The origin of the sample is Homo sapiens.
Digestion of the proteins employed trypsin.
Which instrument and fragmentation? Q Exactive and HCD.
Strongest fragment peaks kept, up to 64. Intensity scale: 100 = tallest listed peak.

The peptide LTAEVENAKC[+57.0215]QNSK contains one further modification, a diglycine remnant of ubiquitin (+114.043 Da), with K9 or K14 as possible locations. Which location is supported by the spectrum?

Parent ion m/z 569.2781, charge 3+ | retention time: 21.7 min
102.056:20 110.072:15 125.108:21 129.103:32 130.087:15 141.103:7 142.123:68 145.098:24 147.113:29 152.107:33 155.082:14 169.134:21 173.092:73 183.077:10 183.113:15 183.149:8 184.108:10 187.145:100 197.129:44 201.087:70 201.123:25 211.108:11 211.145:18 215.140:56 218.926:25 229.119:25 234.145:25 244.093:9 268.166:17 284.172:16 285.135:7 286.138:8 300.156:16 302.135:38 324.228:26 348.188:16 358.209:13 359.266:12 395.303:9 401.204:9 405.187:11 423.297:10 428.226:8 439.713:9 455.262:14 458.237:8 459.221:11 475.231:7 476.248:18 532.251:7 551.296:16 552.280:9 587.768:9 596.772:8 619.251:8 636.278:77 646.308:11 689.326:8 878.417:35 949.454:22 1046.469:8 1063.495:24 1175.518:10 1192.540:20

On the basis of y1+ at 147.113, y2+ at 234.145 and y5+ at 636.278, the site that fits is K9, not K14. Site assignment: K9 (LTAEVENAK[+114.0429]C[+57.0215]QNSK).

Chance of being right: 99%
Interpreted peaks:
m/z 102.056: Imm-E
m/z 129.103: y1-H2O+
m/z 130.087: y1-NH3+
m/z 145.098: internal TA-CO
m/z 147.113: y1+
m/z 155.082: internal TA-H2O
m/z 173.092: internal TA
m/z 183.077: internal AE-H2O
m/z 187.145: a2+
m/z 197.129: b2-H2O+
m/z 201.087: internal AE
m/z 201.123: internal EV-CO
m/z 211.108: internal EV-H2O
m/z 215.140: b2+
m/z 229.119: internal EV
m/z 234.145: y2+
m/z 244.093: internal EN
m/z 268.166: b3-H2O+
m/z 300.156: internal AEV
m/z 302.135: internal TAE
m/z 348.188: y3+
m/z 401.204: internal TAEV
m/z 428.226: internal NAK[+114.0429]
m/z 439.713: y6++
m/z 458.237: y4-H2O+
m/z 459.221: y4-NH3+
m/z 475.231: y7++
m/z 476.248: y4+
m/z 532.251: y8++
m/z 587.768: y9-H2O++
m/z 596.772: y9++
m/z 619.251: y5-NH3+
m/z 636.278: y5+
m/z 646.308: y10++
m/z 878.417: y6+
m/z 949.454: y7+
m/z 1046.469: y8-NH3+
m/z 1063.495: y8+
m/z 1175.518: y9-NH3+
m/z 1192.540: y9+